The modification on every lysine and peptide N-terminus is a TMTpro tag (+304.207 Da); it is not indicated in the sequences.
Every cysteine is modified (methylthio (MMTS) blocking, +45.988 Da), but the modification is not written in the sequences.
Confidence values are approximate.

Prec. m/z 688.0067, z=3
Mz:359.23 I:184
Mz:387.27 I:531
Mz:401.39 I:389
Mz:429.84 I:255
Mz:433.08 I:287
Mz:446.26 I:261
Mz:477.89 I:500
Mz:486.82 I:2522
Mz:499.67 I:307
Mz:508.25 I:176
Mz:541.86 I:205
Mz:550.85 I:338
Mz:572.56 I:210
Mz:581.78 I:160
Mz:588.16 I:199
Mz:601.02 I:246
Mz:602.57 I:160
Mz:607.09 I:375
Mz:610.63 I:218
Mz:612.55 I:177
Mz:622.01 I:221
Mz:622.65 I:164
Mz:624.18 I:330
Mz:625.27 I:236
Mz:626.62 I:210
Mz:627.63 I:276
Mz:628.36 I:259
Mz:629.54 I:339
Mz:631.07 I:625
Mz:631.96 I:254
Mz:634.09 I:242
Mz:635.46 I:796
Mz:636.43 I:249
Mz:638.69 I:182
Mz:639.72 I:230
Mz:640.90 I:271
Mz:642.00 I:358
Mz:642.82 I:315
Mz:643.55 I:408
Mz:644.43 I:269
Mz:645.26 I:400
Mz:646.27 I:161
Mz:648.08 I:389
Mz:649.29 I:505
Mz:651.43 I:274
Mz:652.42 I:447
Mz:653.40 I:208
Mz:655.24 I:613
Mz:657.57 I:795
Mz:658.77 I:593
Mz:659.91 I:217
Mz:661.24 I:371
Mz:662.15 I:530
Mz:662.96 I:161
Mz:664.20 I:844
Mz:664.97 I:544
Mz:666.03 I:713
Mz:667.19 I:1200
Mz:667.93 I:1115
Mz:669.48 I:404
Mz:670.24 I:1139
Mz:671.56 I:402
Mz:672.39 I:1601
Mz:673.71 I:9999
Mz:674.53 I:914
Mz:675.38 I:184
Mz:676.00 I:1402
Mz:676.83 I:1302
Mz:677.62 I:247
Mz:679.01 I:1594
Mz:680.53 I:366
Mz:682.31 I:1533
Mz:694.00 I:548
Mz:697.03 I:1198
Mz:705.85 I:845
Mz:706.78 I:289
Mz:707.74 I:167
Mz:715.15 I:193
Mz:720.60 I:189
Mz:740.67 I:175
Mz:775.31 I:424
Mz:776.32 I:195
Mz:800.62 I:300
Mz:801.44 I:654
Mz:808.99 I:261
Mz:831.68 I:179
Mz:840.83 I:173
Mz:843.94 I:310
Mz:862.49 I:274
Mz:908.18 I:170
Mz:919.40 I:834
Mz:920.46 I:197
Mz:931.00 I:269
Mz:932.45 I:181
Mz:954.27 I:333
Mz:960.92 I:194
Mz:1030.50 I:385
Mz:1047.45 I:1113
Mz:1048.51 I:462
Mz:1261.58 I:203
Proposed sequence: QSSGHGR[+0.9840]QGSGSGQSPSR, probability 0.75; alternatively QSSGHGRQ[+0.9840]GSGSGQSPSR, probability 0.10; alternatively something unlisted, probability 0.15
The fragments leave the site open.
Protein's organism: Homo sapiens
Fragment assignments, assuming the first:
446.26  y4
682.31  precursor-H2O+++
775.31  y8
776.32  y8 iso1
801.44  b5
808.99  b14++
919.40  y10
920.46  y10 iso1
1047.45  y11
1048.51  y11 iso1
1261.58  y13

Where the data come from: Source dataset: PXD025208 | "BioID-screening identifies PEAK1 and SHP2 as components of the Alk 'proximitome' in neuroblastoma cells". This one is from Homo sapiens. The study used BioID proximity labelling to identify proteins near the receptor tyrosine kinase ALK in neuroblastoma cells. Cells expressing inducible ALK-BirA* fusions were stimulated with ALKAL ligands with or without the ALK inhibitor lorlatinib. Biotinylated proteins were pulled down and quantified by TMT multiplexing. Cleavage enzyme: trypsin. Fragmentation by CID; spectra measured on Orbitrap Fusion Lumos. The fragment scans are low resolution (about ±0.5 m/z).